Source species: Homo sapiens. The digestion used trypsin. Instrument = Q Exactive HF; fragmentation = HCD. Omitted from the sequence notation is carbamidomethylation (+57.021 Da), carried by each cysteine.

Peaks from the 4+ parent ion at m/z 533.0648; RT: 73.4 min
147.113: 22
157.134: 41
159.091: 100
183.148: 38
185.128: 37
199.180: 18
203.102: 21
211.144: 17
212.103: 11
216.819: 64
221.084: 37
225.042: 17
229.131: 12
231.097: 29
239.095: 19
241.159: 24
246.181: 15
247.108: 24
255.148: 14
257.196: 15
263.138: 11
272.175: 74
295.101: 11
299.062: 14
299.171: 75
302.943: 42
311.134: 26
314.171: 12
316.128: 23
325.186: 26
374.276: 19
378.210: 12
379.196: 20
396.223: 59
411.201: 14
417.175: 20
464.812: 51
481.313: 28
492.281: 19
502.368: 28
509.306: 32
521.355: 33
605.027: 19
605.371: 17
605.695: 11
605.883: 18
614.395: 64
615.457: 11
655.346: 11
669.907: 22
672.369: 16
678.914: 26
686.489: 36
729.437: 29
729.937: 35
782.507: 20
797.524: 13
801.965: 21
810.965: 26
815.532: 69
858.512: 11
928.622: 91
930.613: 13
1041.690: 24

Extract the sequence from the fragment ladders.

Precursor m/z 533.0648 at 4+ works out to 2128.230 Da neutral mass.

y ions in order from the C-terminus, measured from water plus a proton (19.018):
y1 147.113: +128.095 = K
y2 246.181: +99.068 = V
y3 374.276: +128.095 = K
y4 502.368: +128.092 = K
y5 615.457: +113.089 = L/I
y6 686.489: +71.032 = A
y7 815.532: +129.043 = E
y8 928.622: +113.090 = L/I
y9 1041.690: +113.068 = L/I
Gap from the last y ion to MH+: 1087.55 = a gap, not read here

Here is the b series, read from the N-terminus and starting from a proton (1.007):
b2 185.128: +184.121 = a gap, perhaps A + L/I
b3 299.171: +114.043 = N
b4 396.223: +97.052 = P
b5 509.306: +113.083 = L/I
b6 672.369: +163.063 = Y

From b 672.369, y 1041.690 and the neutral mass: 416.19 = a gap, not read here

Combined: <184.121>NPLY<416.19>LLEALKKVK. These steps give only the mass of each gap. Each L may be isoleucine.

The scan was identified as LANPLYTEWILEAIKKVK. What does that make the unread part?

184.121 Da is LA, whose residues add up to 184.121.
416.19 Da is TEW, whose residues add up to 416.170.
The peptide's calculated mass is 2128.230 Da.

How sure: 99%
Fragment ions:
147.113 → y1
157.134 → a2
159.091 → imm. W
183.148 → int(PL-CO)
185.128 → b2
203.102 → int(TE-CO)
211.144 → int(PL)
212.103 → int(NP)
231.097 → int(TE)
246.181 → y2
257.196 → int(KK)
299.171 → b3
314.171 → int(LEA)
316.128 → int(EW)
325.186 → int(NPL)
374.276 → y3
378.210 → b4-H2O
379.196 → b4-NH3
396.223 → b4
417.175 → int(TEW)
464.812 → y8^2
481.313 → a5
492.281 → b5-NH3
502.368 → y4
509.306 → b5
521.355 → y9^2
605.883 → y10-NH3^2
614.395 → y10^2
615.457 → y5
655.346 → b6-NH3
669.907 → y11-H2O^2
672.369 → b6
678.914 → y11^2
686.489 → y6
729.437 → y12^2
729.937 → y12^2+i
797.524 → y7-H2O
801.965 → y13-H2O^2
810.965 → y13^2
815.532 → y7
858.512 → y14-H2O^2
928.622 → y8
1041.690 → y9